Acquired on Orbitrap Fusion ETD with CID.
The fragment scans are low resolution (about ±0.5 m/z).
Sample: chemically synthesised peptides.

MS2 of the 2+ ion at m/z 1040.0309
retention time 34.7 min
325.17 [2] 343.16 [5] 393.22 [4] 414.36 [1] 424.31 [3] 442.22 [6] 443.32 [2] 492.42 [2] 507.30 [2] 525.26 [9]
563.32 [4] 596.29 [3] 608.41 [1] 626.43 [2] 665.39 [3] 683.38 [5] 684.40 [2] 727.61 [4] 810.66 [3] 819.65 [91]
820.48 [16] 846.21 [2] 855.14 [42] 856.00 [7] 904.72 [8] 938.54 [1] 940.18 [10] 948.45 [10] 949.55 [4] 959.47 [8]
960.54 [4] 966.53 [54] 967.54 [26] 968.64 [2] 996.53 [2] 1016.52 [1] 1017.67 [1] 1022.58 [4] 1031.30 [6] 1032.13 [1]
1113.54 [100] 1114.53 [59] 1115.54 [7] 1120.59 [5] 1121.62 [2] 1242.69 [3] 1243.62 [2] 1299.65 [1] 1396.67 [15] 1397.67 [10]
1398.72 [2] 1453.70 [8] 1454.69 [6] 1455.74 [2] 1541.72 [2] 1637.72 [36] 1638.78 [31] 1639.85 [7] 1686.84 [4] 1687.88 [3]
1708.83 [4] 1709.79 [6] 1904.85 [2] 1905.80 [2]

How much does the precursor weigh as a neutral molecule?
Take the m/z, subtract 1.00728, multiply what remains by 2, and you get 2078.047 Da.

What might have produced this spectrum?
VTAVAPSGPGEPGPPSDAVFAR (confident)

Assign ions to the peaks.
393.22 (y3); 563.32 (y5); 959.47 (y9); 1016.52 (y10); 1113.54 (y11); 1242.69 (y12); 1299.65 (y13); 1396.67 (y14); 1453.70 (y15); 727.61 (y15(2+)); 1637.72 (y17); 819.65 (y17(2+)); 1708.83 (y18); 855.14 (y18(2+)); 904.72 (y19(2+)); 940.18 (y20(2+)); 442.22 (b5); 626.43 (b7); 683.38 (b8); 966.53 (b11); 1120.59 (b13); 1686.84 (b19); 1904.85 (b21); 424.31 (b5-18); 608.41 (b7-18); 665.39 (b8-18); 948.45 (b11-18); 343.16 (a4); 443.32 (b5 13C); 684.40 (b8 13C); 949.55 (b11-18 13C); 960.54 (y9 13C); 967.54 (b11 13C); 1114.53 (y11 13C); 1121.62 (b13 13C); 1243.62 (y12 13C); 1397.67 (y14 13C); 1454.69 (y15 13C); 1638.78 (y17 13C); 1687.88 (b19 13C); 1905.80 (b21 13C)